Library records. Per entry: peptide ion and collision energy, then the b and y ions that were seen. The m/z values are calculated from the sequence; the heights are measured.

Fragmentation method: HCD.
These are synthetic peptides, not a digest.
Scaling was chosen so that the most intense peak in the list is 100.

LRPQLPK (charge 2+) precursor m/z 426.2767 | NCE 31
- 147.113, 19% y(1)+
- 244.166, 100% y(2)+
- 248.156, 7% b(4)++
- 270.192, 16% b(2)+
- 291.684, 1% y(5)++
- 304.698, 8% b(5)++
- 353.224, 2% b(6)++
- 357.250, 6% y(3)+
- 367.245, 1% b(3)+
- 369.735, 2% y(6)++
- 495.304, 69% b(4)+
- 582.361, 14% y(5)+
- 608.388, 98% b(5)+
- 738.462, 2% y(6)+

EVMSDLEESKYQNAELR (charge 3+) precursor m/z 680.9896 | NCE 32
- 175.119, 15% y(1)+
- 229.118, 42% b(2)+
- 288.203, 36% y(2)+
- 360.159, 2% b(3)+
- 417.246, 11% y(3)+
- 447.191, 6% b(4)+
- 488.283, 12% y(4)+
- 511.275, 10% y(8)++
- 554.791, 21% y(9)++
- 602.326, 28% y(5)+
- 619.312, 22% y(10)++
- 683.833, 44% y(11)++
- 730.384, 40% y(6)+
- 740.376, 49% y(12)++
- 797.889, 43% y(13)++
- 841.405, 100% y(14)++
- 893.448, 88% y(7)+
- 906.925, 90% y(15)++
- 1021.543, 17% y(8)+
- 1108.575, 33% y(9)+
- 1237.617, 21% y(10)+
- 1366.660, 12% y(11)+

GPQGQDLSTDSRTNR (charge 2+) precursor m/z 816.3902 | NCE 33
- 155.081, 11% b(2)+
- 175.119, 27% y(1)+
- 283.140, 17% b(3)+
- 289.162, 8% y(2)+
- 340.162, 15% b(4)+
- 390.210, 17% y(3)+
- 468.220, 8% b(5)+
- 525.270, 100% y(9)++
- 582.784, 8% y(10)++
- 583.247, 42% b(6)+
- 633.343, 97% y(5)+
- 675.324, 24% y(12)++
- 696.331, 7% b(7)+
- 739.353, 12% y(13)++
- 787.880, 18% y(14)++
- 936.449, 9% y(8)+
- 999.438, 43% b(10)+
- 1049.533, 39% y(9)+
- 1164.560, 7% y(10)+
- 1457.661, 12% b(14)+

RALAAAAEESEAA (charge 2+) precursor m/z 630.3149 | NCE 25
- 161.092, 88% y(2)+
- 290.135, 10% y(3)+
- 313.193, 10% b(7)++
- 341.230, 8% b(3)+
- 377.167, 14% y(4)+
- 377.714, 43% b(8)++
- 412.267, 14% b(4)+
- 442.235, 100% b(9)++
- 483.304, 33% b(5)+
- 485.751, 63% b(10)++
- 506.209, 6% y(5)+
- 550.273, 94% b(11)++
- 554.341, 51% b(6)+
- 585.791, 53% b(12)++
- 625.378, 67% b(7)+
- 635.252, 6% y(6)+
- 706.289, 4% y(7)+
- 754.421, 61% b(8)+
- 883.463, 73% b(9)+
- 970.495, 31% b(10)+
- 1099.538, 80% b(11)+

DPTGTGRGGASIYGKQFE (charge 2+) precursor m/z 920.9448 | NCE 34
- 148.060, 42% y(1)+
- 213.087, 27% b(2)+
- 295.129, 18% y(2)+
- 314.135, 13% b(3)+
- 423.187, 19% y(3)+
- 472.204, 4% b(5)+
- 479.223, 11% b(11)++
- 521.764, 4% y(9)++
- 551.282, 21% y(4)+
- 608.304, 34% y(5)+
- 645.807, 4% b(14)++
- 685.326, 12% b(7)+
- 709.855, 11% b(15)++
- 764.381, 7% y(15)++
- 771.367, 21% y(6)+
- 773.884, 100% b(16)++
- 814.905, 7% y(16)++
- 847.418, 26% b(17)++
- 863.431, 91% y(17)++
- 870.406, 12% b(10)+
- 884.451, 6% y(7)+
- 957.438, 28% b(11)+
- 1042.520, 31% y(9)+
- 1070.522, 57% b(12)+
- 1233.586, 43% b(13)+
- 1290.607, 34% b(14)+
- 1418.702, 19% b(15)+

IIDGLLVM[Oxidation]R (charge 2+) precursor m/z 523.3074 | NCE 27
- 175.119, 2% y(1)+
- 227.175, 24% b(2)+
- 322.154, 3% y(2)+
- 342.202, 6% b(3)+
- 399.224, 8% b(4)+
- 421.223, 8% y(3)+
- 466.765, 2% y(8)++
- 512.308, 4% b(5)+
- 534.307, 17% y(4)+
- 647.391, 3% y(5)+
- 704.412, 19% y(6)+
- 819.439, 100% y(7)+
- 932.523, 11% y(8)+

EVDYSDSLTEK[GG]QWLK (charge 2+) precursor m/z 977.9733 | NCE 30
- 147.113, 26% y(1)+
- 229.118, 12% b(2)+
- 260.197, 24% y(2)+
- 344.145, 52% b(3)+
- 446.276, 39% y(3)+
- 507.209, 9% b(4)+
- 574.335, 31% y(4)+
- 594.241, 9% b(5)+
- 623.843, 4% y(9)++
- 709.268, 7% b(6)+
- 724.873, 12% y(11)++
- 796.300, 6% b(7)+
- 806.404, 11% y(12)++
- 816.473, 41% y(5)+
- 863.918, 13% y(13)++
- 945.515, 44% y(6)+
- 1046.563, 100% y(7)+
- 1159.647, 35% y(8)+
- 1246.679, 48% y(9)+
- 1361.706, 41% y(10)+
- 1448.738, 55% y(11)+
- 1611.801, 10% y(12)+
- 1726.828, 9% y(13)+

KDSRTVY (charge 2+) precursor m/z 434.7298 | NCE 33
- 182.081, 15% y(1)+
- 244.135, 2% b(4)++
- 294.659, 2% b(5)++
- 344.193, 4% b(6)++
- 487.262, 2% b(4)+
- 538.298, 2% y(4)+
- 588.310, 3% b(5)+
- 625.330, 53% y(5)+
- 687.378, 5% b(6)+
- 740.357, 100% y(6)+

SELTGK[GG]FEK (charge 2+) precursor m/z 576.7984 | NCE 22
- 147.113, 13% y(1)+
- 217.082, 83% b(2)+
- 330.166, 41% b(3)+
- 423.224, 13% y(3)+
- 431.214, 28% b(4)+
- 468.761, 79% y(7)++
- 533.282, 6% y(8)++
- 665.362, 6% y(4)+
- 722.383, 65% y(5)+
- 730.373, 10% b(6)+
- 823.431, 100% y(6)+
- 936.515, 99% y(7)+
- 1006.484, 15% b(8)+

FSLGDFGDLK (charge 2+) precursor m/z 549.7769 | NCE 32
- 147.113, 10% y(1)+
- 235.108, 43% b(2)+
- 260.197, 29% y(2)+
- 375.224, 5% y(3)+
- 405.213, 5% b(4)+
- 432.245, 11% y(4)+
- 432.727, 5% y(8)++
- 520.240, 2% b(5)+
- 579.314, 38% y(5)+
- 694.341, 17% y(6)+
- 751.362, 100% y(7)+
- 864.446, 74% y(8)+
- 951.478, 52% y(9)+